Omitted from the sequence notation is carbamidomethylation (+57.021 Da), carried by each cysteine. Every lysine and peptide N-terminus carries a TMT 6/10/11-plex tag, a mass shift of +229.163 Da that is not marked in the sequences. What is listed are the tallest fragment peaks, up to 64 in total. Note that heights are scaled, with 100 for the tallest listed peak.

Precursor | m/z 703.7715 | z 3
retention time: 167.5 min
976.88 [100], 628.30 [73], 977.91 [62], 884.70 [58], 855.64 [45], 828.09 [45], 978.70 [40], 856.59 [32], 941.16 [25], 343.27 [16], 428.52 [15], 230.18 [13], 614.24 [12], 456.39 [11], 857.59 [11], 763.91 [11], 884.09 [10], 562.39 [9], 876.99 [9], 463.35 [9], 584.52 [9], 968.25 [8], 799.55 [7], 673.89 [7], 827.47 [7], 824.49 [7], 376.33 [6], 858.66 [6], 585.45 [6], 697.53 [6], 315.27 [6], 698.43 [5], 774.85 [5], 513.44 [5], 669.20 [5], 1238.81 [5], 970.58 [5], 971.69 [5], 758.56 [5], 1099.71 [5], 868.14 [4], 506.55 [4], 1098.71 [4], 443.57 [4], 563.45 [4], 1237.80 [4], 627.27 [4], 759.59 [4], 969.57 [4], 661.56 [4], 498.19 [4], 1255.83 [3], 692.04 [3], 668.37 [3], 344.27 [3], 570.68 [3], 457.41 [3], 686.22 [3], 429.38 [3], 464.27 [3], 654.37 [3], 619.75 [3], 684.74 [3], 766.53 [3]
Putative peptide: LLGALCLQRPPVVSK (99%)
Modifications: only the fixed ones | Chemical formula: C90[13C]8H171N23[15N]2O23S | Theoretical neutral mass: 2108.2909 Da | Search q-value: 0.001 | Taxon: Homo sapiens | Neutral mass: 2108.293 Da | Residues the ladder does not order: C6-L7
Identified fragments: a1 = 315.27; b1 = 343.27; y1 = 376.33; y6^2 or a2 = 428.52; b2 = 456.39; b2+i = 457.41; y2 = 463.35; y2+i = 464.27; y7^2 = 506.55; b3 = 513.44; y3 = 562.39; y3+i = 563.45; b4 = 584.52; b9^2 = 628.30; y4 = 661.56; b5 = 697.53; y5 = 758.56; y11^2 = 763.91; y13^2 = 827.47; y6 = 855.64; y14^2 = 884.09; b7 = 970.58; b8 = 1098.71; b9-NH3 = 1237.80

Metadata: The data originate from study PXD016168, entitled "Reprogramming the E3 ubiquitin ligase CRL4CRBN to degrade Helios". Taxonomy: Homo sapiens. Conditions of this sample: run type: fraction series; strain: Jurkat; material: cells; health: T-cell acute lymphoblastic leukemia cell line; time: 4 hours; tmt channels: vehicle (DMSO) x3, ALV1 1 µM, ALV2 1 µM; fraction: 12. Protein cleavage by trypsin. Fragmentation by CID; spectra measured on Orbitrap Fusion Lumos. MS2 resolution: low (0.5 m/z tolerance).